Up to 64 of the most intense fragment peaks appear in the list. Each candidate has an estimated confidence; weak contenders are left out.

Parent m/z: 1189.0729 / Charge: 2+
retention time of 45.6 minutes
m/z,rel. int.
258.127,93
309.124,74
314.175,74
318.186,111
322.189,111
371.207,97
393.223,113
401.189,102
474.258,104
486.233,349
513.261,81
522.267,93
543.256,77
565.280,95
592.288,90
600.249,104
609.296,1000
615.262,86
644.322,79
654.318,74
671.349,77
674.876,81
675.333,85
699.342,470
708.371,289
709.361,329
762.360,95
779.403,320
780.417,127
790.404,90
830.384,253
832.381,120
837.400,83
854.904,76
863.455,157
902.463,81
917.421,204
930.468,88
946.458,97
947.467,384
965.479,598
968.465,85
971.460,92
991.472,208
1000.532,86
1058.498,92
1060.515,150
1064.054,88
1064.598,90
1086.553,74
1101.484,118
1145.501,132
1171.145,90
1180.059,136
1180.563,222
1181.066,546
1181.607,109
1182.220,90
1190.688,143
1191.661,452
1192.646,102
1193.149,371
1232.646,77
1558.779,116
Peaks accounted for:
322.189  y2+
393.223  y3+
522.267  y4+
609.296  y5+
708.371  y6+
779.403  y7+
965.479  y8+
1232.646  y11+
946.458  y18++
1060.515  y20++
258.127  b2+
371.207  b3+
486.233  b4+
543.256  b5+
699.342  b7+
830.384  b8+
917.421  b9+
1145.501  b11+
947.467  y8-H2O+
671.349  a7+
1180.059  precursor-H2O++
1180.563  precursor-NH3++
1181.066  precursor-NH3++ isotope
Call: WALDGGVMSNNPAVWAVSEAFR (99%)
Theoretical neutral mass: 2376.1321 Da
Error: -0.4 ppm
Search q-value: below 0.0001
Precursor neutral mass: 2376.131 Da
Order not shown by the fragments: W1-A2, G6-V7, P12-V14, F21-R22

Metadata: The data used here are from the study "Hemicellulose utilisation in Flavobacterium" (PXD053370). Material from Flavobacterium sp. F52 was analysed. Conditions of this sample: strain: DSM2064 (UW101); material: whole cells; medium: minimal A medium with xyloglucan. Peptides were produced with trypsin as the protease. MS/MS acquired on Orbitrap Fusion.